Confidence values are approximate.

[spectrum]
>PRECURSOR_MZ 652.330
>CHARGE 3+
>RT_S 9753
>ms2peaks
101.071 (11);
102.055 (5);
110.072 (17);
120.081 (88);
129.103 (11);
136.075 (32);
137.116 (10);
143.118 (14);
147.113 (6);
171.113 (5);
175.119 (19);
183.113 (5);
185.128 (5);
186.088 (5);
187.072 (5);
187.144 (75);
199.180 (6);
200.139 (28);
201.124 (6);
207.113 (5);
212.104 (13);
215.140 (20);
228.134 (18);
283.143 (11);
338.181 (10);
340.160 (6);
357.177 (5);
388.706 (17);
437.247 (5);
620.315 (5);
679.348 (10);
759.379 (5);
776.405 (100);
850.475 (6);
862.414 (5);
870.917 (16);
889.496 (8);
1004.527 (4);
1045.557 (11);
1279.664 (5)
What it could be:
1) NLEGYVGFAN(deam)LPNQVYR (confident)
PTMs: deamidation on N10
Molecular formula: C89H131N23O27
Theoretical neutral mass: 1953.9585 Da
Backbone bonds with an ion: 10 of 16
Ion assignments: {"y6": 776.405, "immonium F": 120.081, "immonium Y": 136.075, "a2": 200.139, "y1": 175.119, "b2": 228.134, "y6^2": 388.706, "internal PN": 212.104, "immonium Q": 101.071, "y2": 338.181, "y5": 679.348, "y7": 889.496, "internal PNQ": 340.160, "immonium E": 102.055, "y3": 437.247, "b8-H2O": 862.414, "b3": 357.177, "y11": 1279.664, "internal EG": 187.072, "y6-NH3": 759.379, "y8": 1004.527}

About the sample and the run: Species sampled: Homo sapiens. Recorded for this sample: material: formalin-fixed paraffin-embedded tumor tissue; clinical group: diffuse large B-cell lymphoma; mixed: patient tumor and super-SILAC cell line standard; extract: tryptic peptides, strong anion exchange fractionation. The protease used was trypsin. The fragments were produced by HCD.